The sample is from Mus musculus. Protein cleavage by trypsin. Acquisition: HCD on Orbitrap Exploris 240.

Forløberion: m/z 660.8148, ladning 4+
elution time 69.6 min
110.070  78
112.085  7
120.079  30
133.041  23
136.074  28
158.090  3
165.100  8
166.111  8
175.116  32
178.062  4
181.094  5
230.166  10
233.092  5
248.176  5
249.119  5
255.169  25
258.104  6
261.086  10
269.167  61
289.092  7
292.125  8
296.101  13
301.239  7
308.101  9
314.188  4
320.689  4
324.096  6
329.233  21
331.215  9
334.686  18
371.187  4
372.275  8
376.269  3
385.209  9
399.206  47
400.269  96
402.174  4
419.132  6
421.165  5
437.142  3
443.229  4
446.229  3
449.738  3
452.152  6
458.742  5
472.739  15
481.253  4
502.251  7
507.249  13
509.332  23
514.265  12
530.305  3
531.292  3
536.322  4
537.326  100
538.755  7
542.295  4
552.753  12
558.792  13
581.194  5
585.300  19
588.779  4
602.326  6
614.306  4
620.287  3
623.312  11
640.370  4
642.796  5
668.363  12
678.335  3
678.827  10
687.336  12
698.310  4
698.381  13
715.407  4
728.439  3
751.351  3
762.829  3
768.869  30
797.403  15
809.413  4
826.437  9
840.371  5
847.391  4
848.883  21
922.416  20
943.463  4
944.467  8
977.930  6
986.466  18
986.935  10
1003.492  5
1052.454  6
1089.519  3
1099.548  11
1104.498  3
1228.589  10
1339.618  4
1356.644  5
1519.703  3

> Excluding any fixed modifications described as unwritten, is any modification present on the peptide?
Yes, list a TMT 6/10/11-plex tag on the N-terminus, carbamidomethylation on C7 and carbamidomethylation on C12.

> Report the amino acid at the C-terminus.
Arginine [R].

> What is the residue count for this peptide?
A total of 19 residues.

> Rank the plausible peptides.
1. [+229.1629]-VAHMEFC[+57.0215]YQELC[+57.0215]QLAAERR: 99%

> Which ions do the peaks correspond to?
imm(H)	110.070
imm(R-NH3)	112.085
imm(F)	120.079
imm(C(cam))	133.041
imm(Y)	136.074
y1-NH3	158.090
y2++	166.111
y1	175.116
cleaved tag	230.166
int ME-CO	233.092
int QE	258.104
int ME	261.086
b3++	269.167
int C[+57.0215]Q	289.092
int YQ	292.125
int C[+57.0215]Y-CO	296.101
a1	301.239
int FC[+57.0215]	308.101
y2-NH3	314.188
int C[+57.0215]Y	324.096
b1	329.233
y2	331.215
b4++	334.686
int QEL	371.187
a2	372.275
b5++	399.206
b2	400.269
int LC[+57.0215]Q	402.174
int EFC[+57.0215]-H2O	419.132
int YQE	421.165
int EFC[+57.0215]	437.142
y3-NH3	443.229
int C[+57.0215]YQ	452.152
b6++	472.739
y8++	502.251
a3	509.332
y4-NH3	514.265
y4	531.292
b3	537.326
b7++	552.753
y9++	558.792
int C[+57.0215]YQE	581.194
y5-NH3	585.300
y5	602.326
y10-H2O++	614.306
y10++	623.312
a4	640.370
b4	668.363
y11-H2O++	678.335
y11-NH3++	678.827
y11++	687.336
b9++	698.310
y6-NH3	698.381
y6	715.407
b10++	762.829
y12++	768.869
b5	797.403
y7-NH3	826.437
y13-NH3++	840.371
y13++	848.883
y14++	922.416
b6	944.467
y15-H2O++	977.930
y8-NH3	986.466
y15++	986.935
y8	1003.492
y16++	1052.454
y9-NH3	1099.548
b7	1104.498
y10-NH3	1228.589
y11-NH3	1356.644
y12-NH3	1519.703